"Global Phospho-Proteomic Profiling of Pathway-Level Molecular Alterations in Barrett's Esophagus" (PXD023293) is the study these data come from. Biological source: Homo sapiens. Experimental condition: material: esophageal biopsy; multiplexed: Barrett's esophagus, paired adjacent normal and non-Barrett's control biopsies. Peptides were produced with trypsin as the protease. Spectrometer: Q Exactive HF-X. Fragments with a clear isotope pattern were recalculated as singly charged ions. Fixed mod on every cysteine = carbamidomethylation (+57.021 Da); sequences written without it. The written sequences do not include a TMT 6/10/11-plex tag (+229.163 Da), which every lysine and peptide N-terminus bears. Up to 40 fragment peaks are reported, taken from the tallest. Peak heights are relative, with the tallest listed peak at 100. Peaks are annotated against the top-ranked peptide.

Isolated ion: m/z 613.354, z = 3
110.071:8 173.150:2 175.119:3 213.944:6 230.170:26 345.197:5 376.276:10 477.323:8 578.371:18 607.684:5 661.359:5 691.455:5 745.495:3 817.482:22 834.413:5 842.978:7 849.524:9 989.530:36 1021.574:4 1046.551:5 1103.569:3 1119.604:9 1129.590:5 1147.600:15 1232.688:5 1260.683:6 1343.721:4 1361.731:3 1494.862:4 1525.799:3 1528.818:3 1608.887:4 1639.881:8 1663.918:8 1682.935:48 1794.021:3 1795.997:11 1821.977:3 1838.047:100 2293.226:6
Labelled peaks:
376.276,y1 +K
477.323,y2 +T
578.371,y3 +T
691.455,y4 +I
849.524,y6 +GT
1021.574,y8 +GD
345.197,b1 +D
817.482,b3 +KD
989.530,b5 +GD
1046.551,b6 +G
1147.600,b7 +T
1260.683,b8 +I
1361.731,b9 +T
1129.590,b7-H2O
1343.721,b9-H2O
1119.604,a7
1232.688,a8
607.684,p-NH3³⁺
1838.047,p
230.170,cleaved tag
Call: DKDGDGTITTK (confidence 99%)
Modified residues: only the fixed ones | Elemental formula: C70[13C]12H139N16[15N]3O27 | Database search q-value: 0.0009 | Organism: Homo sapiens | Neutral mass: 1837.040 Da | Residues whose order the peaks leave open: K2-D3, G4-D5